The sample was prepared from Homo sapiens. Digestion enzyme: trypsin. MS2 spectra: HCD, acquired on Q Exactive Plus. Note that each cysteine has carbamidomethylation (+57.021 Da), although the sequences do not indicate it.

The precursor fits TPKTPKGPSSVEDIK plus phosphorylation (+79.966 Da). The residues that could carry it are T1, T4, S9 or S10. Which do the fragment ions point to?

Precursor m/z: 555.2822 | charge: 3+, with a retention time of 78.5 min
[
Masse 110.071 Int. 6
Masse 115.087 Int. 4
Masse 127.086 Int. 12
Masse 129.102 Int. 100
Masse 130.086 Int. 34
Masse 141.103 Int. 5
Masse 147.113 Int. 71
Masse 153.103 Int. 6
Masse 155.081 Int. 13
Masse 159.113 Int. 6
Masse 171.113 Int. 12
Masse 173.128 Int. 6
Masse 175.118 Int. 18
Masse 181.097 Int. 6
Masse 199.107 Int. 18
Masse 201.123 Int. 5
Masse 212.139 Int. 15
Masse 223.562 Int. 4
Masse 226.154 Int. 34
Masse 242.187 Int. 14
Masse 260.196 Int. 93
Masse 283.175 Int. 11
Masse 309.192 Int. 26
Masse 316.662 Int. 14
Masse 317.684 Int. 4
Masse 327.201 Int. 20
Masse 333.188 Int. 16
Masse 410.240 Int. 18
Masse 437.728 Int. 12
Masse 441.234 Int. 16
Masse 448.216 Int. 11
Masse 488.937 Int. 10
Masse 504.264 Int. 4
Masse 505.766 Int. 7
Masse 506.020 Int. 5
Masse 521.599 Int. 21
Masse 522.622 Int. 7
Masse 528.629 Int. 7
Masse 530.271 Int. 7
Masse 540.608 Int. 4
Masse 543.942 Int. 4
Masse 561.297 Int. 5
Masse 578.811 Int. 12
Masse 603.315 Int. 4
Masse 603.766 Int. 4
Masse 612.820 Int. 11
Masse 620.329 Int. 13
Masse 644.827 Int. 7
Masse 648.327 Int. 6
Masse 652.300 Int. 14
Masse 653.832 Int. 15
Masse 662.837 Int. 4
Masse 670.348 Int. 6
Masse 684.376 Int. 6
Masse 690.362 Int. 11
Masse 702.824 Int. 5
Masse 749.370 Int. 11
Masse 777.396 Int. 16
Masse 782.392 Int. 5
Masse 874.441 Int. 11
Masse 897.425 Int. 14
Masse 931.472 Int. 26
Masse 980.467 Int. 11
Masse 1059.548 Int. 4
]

T4 accounts for b2 at 199.107 and b3 at 327.201, which T1 cannot do. Checked against y11++ at 578.811, y7 at 777.396 and y9 at 931.472: T4 fits, no fit for S9. Putting the modification on T4 matches y11++ at 578.811, y7 at 777.396 and y9 at 931.472; putting it on S10 does not. The site turns out to be T4: TPKT(+79.97)PKGPSSVEDIK.

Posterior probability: 0.98
Ions assigned:
147.113 → y1
260.196 → y2
504.264 → y4
690.362 → y6
777.396 → y7
874.441 → y8
437.728 → y8++
931.472 → y9
1059.548 → y10
578.811 → y11++
521.599 → y14+++
199.107 → b2
327.201 → b3
702.824 → b13++
129.102 → y1-H2O
130.086 → y1-NH3
242.187 → y2-H2O
620.329 → y12-H3PO4++
684.376 → y13-H3PO4++
181.097 → b2-H2O
309.192 → b3-H2O
410.240 → b4-H3PO4
653.832 → b13-H3PO4++
171.113 → a2
522.622 → prec-H3PO4+++
127.086 → GP-CO internal
155.081 → GP internal
226.154 → PK internal
283.175 → PKG internal